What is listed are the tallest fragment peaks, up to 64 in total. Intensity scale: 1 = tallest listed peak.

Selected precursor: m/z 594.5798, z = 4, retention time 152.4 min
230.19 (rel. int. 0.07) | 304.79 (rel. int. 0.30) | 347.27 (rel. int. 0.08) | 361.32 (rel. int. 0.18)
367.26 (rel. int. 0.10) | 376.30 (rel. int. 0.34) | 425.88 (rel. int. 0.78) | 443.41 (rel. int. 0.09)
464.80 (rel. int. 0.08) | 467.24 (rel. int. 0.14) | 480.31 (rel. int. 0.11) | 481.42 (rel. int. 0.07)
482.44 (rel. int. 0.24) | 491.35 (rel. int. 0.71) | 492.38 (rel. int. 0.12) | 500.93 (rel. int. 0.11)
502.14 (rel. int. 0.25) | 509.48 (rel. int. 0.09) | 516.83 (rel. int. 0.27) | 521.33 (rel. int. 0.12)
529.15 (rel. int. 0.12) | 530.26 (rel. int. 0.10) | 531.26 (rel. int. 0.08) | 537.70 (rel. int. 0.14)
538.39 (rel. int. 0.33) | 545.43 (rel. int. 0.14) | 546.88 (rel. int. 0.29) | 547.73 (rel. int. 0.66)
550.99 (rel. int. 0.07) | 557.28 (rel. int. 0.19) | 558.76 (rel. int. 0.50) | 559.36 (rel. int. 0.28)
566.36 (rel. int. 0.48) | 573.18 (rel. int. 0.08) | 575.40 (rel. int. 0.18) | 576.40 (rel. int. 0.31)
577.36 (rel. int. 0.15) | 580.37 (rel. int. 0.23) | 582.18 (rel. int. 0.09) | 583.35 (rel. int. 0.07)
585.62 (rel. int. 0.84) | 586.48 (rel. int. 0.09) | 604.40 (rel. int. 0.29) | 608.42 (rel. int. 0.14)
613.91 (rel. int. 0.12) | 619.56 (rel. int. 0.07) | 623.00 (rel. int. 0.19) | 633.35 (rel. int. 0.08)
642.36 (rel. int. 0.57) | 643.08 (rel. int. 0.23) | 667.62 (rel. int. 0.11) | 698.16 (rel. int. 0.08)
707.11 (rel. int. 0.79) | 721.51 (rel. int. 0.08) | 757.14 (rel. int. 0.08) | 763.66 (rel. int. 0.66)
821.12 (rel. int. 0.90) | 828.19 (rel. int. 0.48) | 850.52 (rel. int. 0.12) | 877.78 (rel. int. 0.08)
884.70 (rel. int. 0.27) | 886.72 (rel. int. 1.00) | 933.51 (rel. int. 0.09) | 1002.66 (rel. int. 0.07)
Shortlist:
  (+229.16)-HLQIEIEGLIDQMIDK(+229.16) + a sodium ion in place of a proton (+21.982 Da) (site open) (probable)
Source protein: Protein diaphanous homolog 1 (DIAPH1, O60610); Measured neutral mass: 2374.290 Da
Peak assignments:
230.19 (rel. int. 0.07) unassigned | 304.79 (rel. int. 0.30) b3(2+) | 347.27 (rel. int. 0.08) unassigned | 361.32 (rel. int. 0.18) b4(2+)
367.26 (rel. int. 0.10) b1 | 376.30 (rel. int. 0.34) y1 | 425.88 (rel. int. 0.78) b5(2+) | 443.41 (rel. int. 0.09) unassigned
464.80 (rel. int. 0.08) unassigned | 467.24 (rel. int. 0.14) unassigned | 480.31 (rel. int. 0.11) b2 | 481.42 (rel. int. 0.07) unassigned
482.44 (rel. int. 0.24) b6(2+) | 491.35 (rel. int. 0.71) y2 | 492.38 (rel. int. 0.12) y2+i | 500.93 (rel. int. 0.11) y6(2+)
502.14 (rel. int. 0.25) unassigned | 509.48 (rel. int. 0.09) unassigned | 516.83 (rel. int. 0.27) unassigned | 521.33 (rel. int. 0.12) unassigned
529.15 (rel. int. 0.12) unassigned | 530.26 (rel. int. 0.10) unassigned | 531.26 (rel. int. 0.08) unassigned | 537.70 (rel. int. 0.14) unassigned
538.39 (rel. int. 0.33) unassigned | 545.43 (rel. int. 0.14) unassigned | 546.88 (rel. int. 0.29) b7(2+) | 547.73 (rel. int. 0.66) unassigned
550.99 (rel. int. 0.07) unassigned | 557.28 (rel. int. 0.19) y7(2+) | 558.76 (rel. int. 0.50) unassigned | 559.36 (rel. int. 0.28) unassigned
566.36 (rel. int. 0.48) b8-H2O(2+) | 573.18 (rel. int. 0.08) unassigned | 575.40 (rel. int. 0.18) b8(2+) | 576.40 (rel. int. 0.31) unassigned
577.36 (rel. int. 0.15) unassigned | 580.37 (rel. int. 0.23) a3 | 582.18 (rel. int. 0.09) unassigned | 583.35 (rel. int. 0.07) unassigned
585.62 (rel. int. 0.84) unassigned | 586.48 (rel. int. 0.09) unassigned | 604.40 (rel. int. 0.29) y3 | 608.42 (rel. int. 0.14) b3
613.91 (rel. int. 0.12) y8(2+) | 619.56 (rel. int. 0.07) unassigned | 623.00 (rel. int. 0.19) b9-H2O(2+) | 633.35 (rel. int. 0.08) y9-H2O(2+)
642.36 (rel. int. 0.57) y9(2+) | 643.08 (rel. int. 0.23) unassigned | 667.62 (rel. int. 0.11) unassigned | 698.16 (rel. int. 0.08) unassigned
707.11 (rel. int. 0.79) y10(2+) | 721.51 (rel. int. 0.08) b4 | 757.14 (rel. int. 0.08) b11(2+) | 763.66 (rel. int. 0.66) y11(2+)
821.12 (rel. int. 0.90) b12(2+) | 828.19 (rel. int. 0.48) y12(2+) | 850.52 (rel. int. 0.12) b5 | 877.78 (rel. int. 0.08) unassigned
884.70 (rel. int. 0.27) y13(2+) | 886.72 (rel. int. 1.00) b13(2+) | 933.51 (rel. int. 0.09) unassigned | 1002.66 (rel. int. 0.07) unassigned

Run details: The biological material was derived from Homo sapiens. The protein sample was treated with trypsin for digestion. The measurements used Orbitrap Fusion Lumos as the mass spectrometer and CID for fragmentation. Fragment masses are of low resolution, good to about 0.5 m/z.